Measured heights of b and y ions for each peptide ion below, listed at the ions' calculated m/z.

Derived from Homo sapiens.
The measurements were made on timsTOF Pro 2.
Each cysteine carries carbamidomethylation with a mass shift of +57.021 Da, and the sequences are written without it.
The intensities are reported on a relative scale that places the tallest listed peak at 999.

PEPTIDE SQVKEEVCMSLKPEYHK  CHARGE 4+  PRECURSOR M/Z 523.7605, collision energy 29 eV
216.098: I = 549 b(2)
284.172: I = 549 y(2)
315.166: I = 456 b(3)
447.235: I = 511 y(3)
457.758: I = 645 y(7)(2+)
501.274: I = 910 y(8)(2+)
566.795: I = 498 y(9)(2+)
572.304: I = 616 b(5)
576.278: I = 556 y(4)
646.305: I = 223 b(11)(2+)
646.810: I = 466 y(10)(2+)
673.330: I = 999 y(5)
696.344: I = 568 y(11)(2+)
701.346: I = 316 b(6)
760.865: I = 469 y(12)(2+)
800.415: I = 156 b(7)
801.425: I = 351 y(6)
825.387: I = 715 y(13)(2+)
914.509: I = 297 y(7)
960.445: I = 300 b(8)
1001.541: I = 390 y(8)
1132.582: I = 274 y(9)

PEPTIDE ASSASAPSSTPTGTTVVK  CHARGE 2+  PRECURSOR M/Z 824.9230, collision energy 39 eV
246.108: I = 806 b(3)
317.146: I = 898 b(4)
404.178: I = 309 b(5)
446.297: I = 512 y(4)
475.215: I = 743 b(6)
604.366: I = 999 y(6)
802.467: I = 391 y(8)
903.515: I = 425 y(9)
990.547: I = 468 y(10)
1077.579: I = 410 y(11)
1174.631: I = 999 y(12)
1245.668: I = 314 y(13)
1332.701: I = 430 y(14)

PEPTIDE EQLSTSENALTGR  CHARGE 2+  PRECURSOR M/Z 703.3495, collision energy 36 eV
258.108: I = 899 b(2)
333.188: I = 592 y(3)
371.193: I = 999 b(3)
446.272: I = 552 y(4)
517.309: I = 462 y(5)
559.272: I = 693 b(5)
631.352: I = 301 y(6)
760.395: I = 397 y(7)
775.347: I = 627 b(7)
847.427: I = 708 y(8)
948.474: I = 492 y(9)
1035.506: I = 828 y(10)
1148.591: I = 377 y(11)
1174.559: I = 427 b(11)

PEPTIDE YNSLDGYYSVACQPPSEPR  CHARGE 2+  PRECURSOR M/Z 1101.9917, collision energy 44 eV
272.172: I = 999 y(2)
585.299: I = 249 y(5)
682.352: I = 358 y(6)
810.410: I = 322 y(7)
813.341: I = 361 b(7)
970.441: I = 326 y(8)
976.405: I = 380 b(8)
1610.727: I = 195 y(14)

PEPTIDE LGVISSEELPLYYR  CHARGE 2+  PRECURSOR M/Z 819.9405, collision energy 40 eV
270.181: I = 695 b(3)
338.182: I = 560 y(2)
383.265: I = 835 b(4)
470.297: I = 981 b(5)
501.246: I = 341 y(3)
557.329: I = 700 b(6)
686.372: I = 183 b(7)
711.382: I = 957 y(5)
815.415: I = 500 b(8)
824.466: I = 500 y(6)
928.499: I = 840 b(9)
953.509: I = 646 y(7)
1082.552: I = 390 y(8)
1169.584: I = 493 y(9)
1256.616: I = 999 y(10)
1369.700: I = 859 y(11)

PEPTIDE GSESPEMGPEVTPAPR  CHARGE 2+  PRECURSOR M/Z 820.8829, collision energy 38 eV
274.103: I = 349 b(3)
361.135: I = 572 b(4)
440.262: I = 588 y(4)
541.309: I = 614 y(5)
587.231: I = 514 b(6)
640.378: I = 378 y(6)
718.271: I = 369 b(7)
775.293: I = 433 b(8)
866.473: I = 346 y(8)
872.345: I = 278 b(9)
923.495: I = 999 y(9)
1054.535: I = 178 y(10)
1100.456: I = 252 b(11)
1183.578: I = 356 y(11)
1201.504: I = 394 b(12)
1280.630: I = 32 y(12)
1367.662: I = 204 y(13)

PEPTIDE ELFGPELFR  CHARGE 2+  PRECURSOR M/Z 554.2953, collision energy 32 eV
322.187: I = 268 y(2)
390.202: I = 435 b(3)
435.271: I = 681 y(3)
544.277: I = 426 b(5)
564.314: I = 853 y(4)
661.367: I = 932 y(5)
718.388: I = 999 y(6)
786.403: I = 255 b(7)
865.457: I = 602 y(7)

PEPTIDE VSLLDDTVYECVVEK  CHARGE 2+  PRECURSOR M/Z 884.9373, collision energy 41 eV
276.155: I = 654 y(2)
300.192: I = 474 b(3)
375.224: I = 962 y(3)
413.276: I = 602 b(4)
474.292: I = 569 y(4)
528.303: I = 617 b(5)
634.323: I = 466 y(5)
643.330: I = 474 b(6)
744.377: I = 404 b(7)
763.365: I = 364 y(6)
843.446: I = 250 b(8)
926.429: I = 999 y(7)
1006.509: I = 250 b(9)
1025.497: I = 378 y(8)
1126.545: I = 367 y(9)
1135.552: I = 242 b(10)
1241.572: I = 103 y(10)
1356.599: I = 283 y(11)
1469.683: I = 349 y(12)

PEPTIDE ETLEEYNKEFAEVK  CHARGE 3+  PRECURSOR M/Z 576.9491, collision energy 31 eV
246.181: I = 786 y(2)
446.261: I = 567 y(4)
482.759: I = 81 y(8)(2+)
564.290: I = 999 y(9)(2+)
568.759: I = 500 b(9)(2+)
593.329: I = 538 y(5)
628.812: I = 580 y(10)(2+)
693.333: I = 570 y(11)(2+)
722.372: I = 383 y(6)
749.875: I = 432 y(12)(2+)
850.467: I = 480 y(7)
964.510: I = 361 y(8)
1127.573: I = 370 y(9)

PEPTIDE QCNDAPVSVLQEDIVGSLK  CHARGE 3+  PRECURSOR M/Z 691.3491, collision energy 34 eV
503.319: I = 733 y(5)
518.166: I = 954 b(4)
589.203: I = 999 b(5)
731.430: I = 539 y(7)
785.325: I = 647 b(7)
860.472: I = 386 y(8)
872.357: I = 375 b(8)
971.425: I = 676 b(9)
988.531: I = 307 y(9)
1101.615: I = 562 y(10)
1212.568: I = 454 b(11)

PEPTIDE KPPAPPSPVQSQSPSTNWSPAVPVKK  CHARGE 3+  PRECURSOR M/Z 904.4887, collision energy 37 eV
471.329: I = 999 y(4)
570.397: I = 864 y(5)
675.382: I = 484 b(7)
705.891: I = 877 y(13)(2+)
738.487: I = 600 y(7)
825.519: I = 294 y(8)
856.952: I = 779 y(16)(2+)
987.489: I = 815 b(19)(2+)
1121.069: I = 907 b(22)(2+)
1243.656: I = 61 y(24)(2+)
1410.774: I = 717 y(13)

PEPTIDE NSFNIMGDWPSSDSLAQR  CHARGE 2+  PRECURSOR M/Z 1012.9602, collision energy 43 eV
463.194: I = 897 b(4)
574.331: I = 980 y(5)
576.278: I = 929 b(5)
689.358: I = 839 y(6)
707.318: I = 999 b(6)
776.390: I = 839 y(7)
863.422: I = 544 y(8)
879.367: I = 826 b(8)
960.474: I = 628 y(9)
1065.446: I = 640 b(9)
1146.554: I = 608 y(10)
1318.602: I = 448 y(12)
1449.643: I = 634 y(13)